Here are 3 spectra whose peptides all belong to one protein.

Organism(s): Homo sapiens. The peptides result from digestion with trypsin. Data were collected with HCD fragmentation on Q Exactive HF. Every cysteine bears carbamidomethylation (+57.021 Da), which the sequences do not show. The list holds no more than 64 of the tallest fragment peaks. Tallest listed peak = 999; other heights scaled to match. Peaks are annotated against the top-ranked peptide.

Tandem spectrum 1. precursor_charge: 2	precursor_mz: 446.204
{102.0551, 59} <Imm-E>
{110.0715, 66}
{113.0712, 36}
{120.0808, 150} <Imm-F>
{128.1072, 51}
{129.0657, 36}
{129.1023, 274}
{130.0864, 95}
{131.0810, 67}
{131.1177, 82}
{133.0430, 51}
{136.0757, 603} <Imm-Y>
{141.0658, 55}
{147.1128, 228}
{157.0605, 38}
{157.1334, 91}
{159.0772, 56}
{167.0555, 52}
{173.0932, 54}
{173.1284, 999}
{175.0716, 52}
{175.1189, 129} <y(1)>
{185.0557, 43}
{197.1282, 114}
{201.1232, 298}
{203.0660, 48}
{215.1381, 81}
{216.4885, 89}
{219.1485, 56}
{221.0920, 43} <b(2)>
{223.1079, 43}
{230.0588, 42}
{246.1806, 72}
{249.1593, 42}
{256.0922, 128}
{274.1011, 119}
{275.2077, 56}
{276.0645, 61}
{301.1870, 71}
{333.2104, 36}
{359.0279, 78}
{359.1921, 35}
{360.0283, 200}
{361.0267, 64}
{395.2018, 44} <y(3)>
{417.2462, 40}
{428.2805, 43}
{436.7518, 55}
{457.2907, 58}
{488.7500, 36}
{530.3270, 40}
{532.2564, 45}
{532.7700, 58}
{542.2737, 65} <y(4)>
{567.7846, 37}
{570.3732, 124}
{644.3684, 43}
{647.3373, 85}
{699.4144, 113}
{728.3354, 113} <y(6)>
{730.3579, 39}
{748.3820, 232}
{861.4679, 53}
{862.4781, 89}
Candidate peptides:
1. YGEFYGR 98%
Probably co-isolated: SLASDITDEQKK [z=3] - y(1) 147.1128, b(2) 201.1232, y(2) 275.2077, b(4) 359.1921, y(5) 647.3373, y(6) 748.3820, y(7) 861.4679

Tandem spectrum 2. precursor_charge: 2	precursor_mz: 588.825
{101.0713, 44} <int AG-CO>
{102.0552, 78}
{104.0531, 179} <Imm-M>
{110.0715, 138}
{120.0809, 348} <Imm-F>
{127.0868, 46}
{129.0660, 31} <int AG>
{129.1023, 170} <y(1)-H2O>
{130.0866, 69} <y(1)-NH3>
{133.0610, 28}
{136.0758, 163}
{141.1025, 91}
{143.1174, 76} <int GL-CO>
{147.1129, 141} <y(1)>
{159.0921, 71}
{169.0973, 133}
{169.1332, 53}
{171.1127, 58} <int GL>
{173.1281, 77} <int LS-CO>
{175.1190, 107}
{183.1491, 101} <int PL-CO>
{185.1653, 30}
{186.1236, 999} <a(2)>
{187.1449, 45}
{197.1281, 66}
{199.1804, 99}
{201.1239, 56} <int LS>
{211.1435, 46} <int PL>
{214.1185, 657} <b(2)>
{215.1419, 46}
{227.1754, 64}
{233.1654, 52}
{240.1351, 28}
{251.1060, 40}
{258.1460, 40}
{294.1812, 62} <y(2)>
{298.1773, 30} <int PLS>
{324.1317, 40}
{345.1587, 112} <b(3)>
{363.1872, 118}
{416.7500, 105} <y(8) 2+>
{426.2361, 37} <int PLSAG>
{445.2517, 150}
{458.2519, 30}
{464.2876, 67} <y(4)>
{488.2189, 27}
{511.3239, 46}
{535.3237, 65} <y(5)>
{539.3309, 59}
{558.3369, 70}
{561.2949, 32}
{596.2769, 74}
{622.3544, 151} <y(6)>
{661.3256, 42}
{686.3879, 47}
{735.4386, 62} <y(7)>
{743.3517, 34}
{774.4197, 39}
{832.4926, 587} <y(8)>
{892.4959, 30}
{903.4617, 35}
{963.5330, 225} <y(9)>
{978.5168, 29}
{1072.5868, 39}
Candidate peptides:
1. NVMPLSAGLFK 99%

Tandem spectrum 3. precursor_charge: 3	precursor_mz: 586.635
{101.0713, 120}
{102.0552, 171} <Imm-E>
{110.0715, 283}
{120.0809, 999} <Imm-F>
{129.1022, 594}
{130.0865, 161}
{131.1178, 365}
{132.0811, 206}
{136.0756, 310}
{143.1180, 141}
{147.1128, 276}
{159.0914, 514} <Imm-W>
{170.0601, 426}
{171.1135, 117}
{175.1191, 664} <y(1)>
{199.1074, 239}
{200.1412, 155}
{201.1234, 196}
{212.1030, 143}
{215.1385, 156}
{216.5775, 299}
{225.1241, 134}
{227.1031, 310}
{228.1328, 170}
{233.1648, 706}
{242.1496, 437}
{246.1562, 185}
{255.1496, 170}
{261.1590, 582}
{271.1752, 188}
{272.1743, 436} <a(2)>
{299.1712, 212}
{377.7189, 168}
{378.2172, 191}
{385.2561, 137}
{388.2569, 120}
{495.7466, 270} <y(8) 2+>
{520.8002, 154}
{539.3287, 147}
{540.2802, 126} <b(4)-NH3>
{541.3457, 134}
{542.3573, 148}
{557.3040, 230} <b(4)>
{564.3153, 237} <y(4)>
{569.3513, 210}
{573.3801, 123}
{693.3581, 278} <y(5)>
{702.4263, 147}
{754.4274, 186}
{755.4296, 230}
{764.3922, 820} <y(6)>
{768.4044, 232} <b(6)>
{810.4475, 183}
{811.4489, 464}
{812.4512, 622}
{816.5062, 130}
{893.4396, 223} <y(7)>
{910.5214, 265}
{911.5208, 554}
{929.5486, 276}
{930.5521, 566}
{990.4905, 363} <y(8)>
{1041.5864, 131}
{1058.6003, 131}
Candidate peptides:
1. WLKEPNPEAEELFR 99%

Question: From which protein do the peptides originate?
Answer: Ryanodine receptor 2 (RYR2, Q92736).